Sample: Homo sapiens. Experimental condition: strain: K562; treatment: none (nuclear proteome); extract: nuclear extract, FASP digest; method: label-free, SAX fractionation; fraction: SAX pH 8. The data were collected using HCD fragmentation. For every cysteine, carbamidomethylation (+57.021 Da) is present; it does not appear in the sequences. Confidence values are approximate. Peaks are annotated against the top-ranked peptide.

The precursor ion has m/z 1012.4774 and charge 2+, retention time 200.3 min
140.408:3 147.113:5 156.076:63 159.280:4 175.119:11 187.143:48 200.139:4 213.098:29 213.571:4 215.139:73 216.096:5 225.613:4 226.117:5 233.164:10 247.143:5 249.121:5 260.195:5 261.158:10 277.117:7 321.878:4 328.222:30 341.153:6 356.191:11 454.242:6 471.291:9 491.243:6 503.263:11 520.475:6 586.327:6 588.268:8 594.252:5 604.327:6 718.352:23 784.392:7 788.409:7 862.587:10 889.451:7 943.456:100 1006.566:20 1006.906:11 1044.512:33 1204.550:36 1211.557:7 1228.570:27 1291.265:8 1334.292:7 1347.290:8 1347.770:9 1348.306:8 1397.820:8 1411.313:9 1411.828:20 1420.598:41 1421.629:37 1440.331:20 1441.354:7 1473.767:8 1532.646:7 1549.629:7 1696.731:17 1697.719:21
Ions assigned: 156.08 y1, 356.19 y3, 503.26 y4, 718.35 y6, 943.46 y8, 1044.51 y9, 1204.55 y10, 1420.60 y12, 1549.63 y13, 1696.73 y14, 215.14 b2, 328.22 b3, 604.33 b5, 594.25 y10-NH3^2, 1532.65 y13-NH3, 586.33 b5-H2O, 187.14 a2, 216.10 internal-QS, 226.12 internal-PQ, 233.16 internal-IF-CO, 249.12 internal-FE-CO, 261.16 internal-IF, 277.12 internal-FE
Candidates: {"TLIFESECTPQSQFSIH": 0.99}
Modifications: only the fixed ones
Chemical formula: C89H134N22O30S
Precursor error: +2.2 ppm
Matched intensity: 59%
Protein's organism: Homo sapiens
Order not shown by the fragments: T1-L2, S6-E7, P10-Q11, S12-Q13, S15-I16